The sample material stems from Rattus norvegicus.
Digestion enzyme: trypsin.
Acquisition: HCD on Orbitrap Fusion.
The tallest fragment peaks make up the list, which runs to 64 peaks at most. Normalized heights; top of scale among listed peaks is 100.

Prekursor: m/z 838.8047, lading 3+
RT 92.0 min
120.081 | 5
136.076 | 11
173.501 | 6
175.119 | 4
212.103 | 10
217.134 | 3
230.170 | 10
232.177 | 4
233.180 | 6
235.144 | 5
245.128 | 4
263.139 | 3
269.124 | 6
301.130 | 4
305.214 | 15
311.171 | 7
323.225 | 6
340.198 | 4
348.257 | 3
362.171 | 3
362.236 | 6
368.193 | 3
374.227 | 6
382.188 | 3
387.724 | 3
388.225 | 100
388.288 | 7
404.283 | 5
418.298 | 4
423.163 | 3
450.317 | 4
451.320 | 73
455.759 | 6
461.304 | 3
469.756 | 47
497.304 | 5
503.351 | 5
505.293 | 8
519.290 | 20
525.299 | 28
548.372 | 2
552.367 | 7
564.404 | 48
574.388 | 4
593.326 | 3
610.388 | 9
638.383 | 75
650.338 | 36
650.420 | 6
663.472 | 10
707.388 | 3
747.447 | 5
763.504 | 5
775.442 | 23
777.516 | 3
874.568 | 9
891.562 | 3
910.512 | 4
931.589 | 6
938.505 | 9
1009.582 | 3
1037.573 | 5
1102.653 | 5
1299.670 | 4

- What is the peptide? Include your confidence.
  [TMTpro]-GYIHYVFDLGNGPNVIK[TMTpro] (99%)

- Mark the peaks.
  120.081 imm F; 136.076 imm Y; 212.103 internal PN; 235.144 internal YV-CO; 263.139 internal YV; 269.124 internal NGP; 301.130 internal HY; 305.214 whole tag; 311.171 internal PNV; 362.171 internal VFD; 362.236 b1; 368.193 internal GPNV; 388.225 b4(2+); 451.320 y1; 469.756 b5(2+); 497.304 a2; 519.290 b6(2+); 525.299 b2; 564.404 y2; 610.388 a3; 638.383 b3; 650.338 b8(2+); 663.472 y3; 747.447 a4; 775.442 b4; 777.516 y4; 874.568 y5; 910.512 a5; 931.589 y6; 938.505 b5; 1009.582 a6; 1037.573 b6; 1102.653 y8; 1299.670 b8

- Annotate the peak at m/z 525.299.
  What appears at m/z 525.299 is b2, namely the first 2 residues (GY), charge 1+.

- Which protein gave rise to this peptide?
  Neurexin-3 (Nrxn3, Q07310), residues 930 to 946; it is shared, with other genes numbering 1.